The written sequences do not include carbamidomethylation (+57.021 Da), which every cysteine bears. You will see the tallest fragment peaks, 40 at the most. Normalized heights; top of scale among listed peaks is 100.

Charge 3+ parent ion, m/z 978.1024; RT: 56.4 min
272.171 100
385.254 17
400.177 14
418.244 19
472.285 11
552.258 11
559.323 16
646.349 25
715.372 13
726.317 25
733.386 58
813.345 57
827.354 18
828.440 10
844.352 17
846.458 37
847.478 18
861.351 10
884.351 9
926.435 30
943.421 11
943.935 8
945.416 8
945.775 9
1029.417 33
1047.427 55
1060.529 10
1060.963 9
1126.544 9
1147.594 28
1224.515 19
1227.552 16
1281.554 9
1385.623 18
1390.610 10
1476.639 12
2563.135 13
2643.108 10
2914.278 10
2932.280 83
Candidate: VGAGDGPSGEGYPSSASASAS[+79.9663]DVLSSSSLPR, probability 0.30; else VGAGDGPSGEGYPSSASASASDVLS[+79.9663]SSSLPR, probability 0.30; else VGAGDGPSGEGYPSSASAS[+79.9663]ASDVLSSSSLPR, probability 0.15; else VGAGDGPSGEGYPSSASASASDVLSS[+79.9663]SSLPR, probability 0.10
Neutral mass: 2931.285 Da
Explained peaks for the leading candidate: y2 = 272.171, y3 = 385.254, y4 = 472.285, y5 = 559.323, y6 = 646.349, y7 = 733.386, y8 = 846.458, y11 = 1227.552, y13 = 1385.623, y19++ = 943.421, b5 = 400.177, b10 = 827.354, b12 = 1047.427, b17 = 1476.639, y7-H2O = 715.372, y8-H2O = 828.440, y12-NH3 = 1281.554, b12-H2O = 1029.417, b29-H3PO4 = 2563.135, b29-H2O = 2643.108, precursor = 2932.280

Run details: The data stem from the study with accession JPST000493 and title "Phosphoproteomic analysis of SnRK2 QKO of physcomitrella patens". The sample: organism: Physcomitrella patens. Proteolysis: trypsin. Spectrometer: TripleTOF 5600.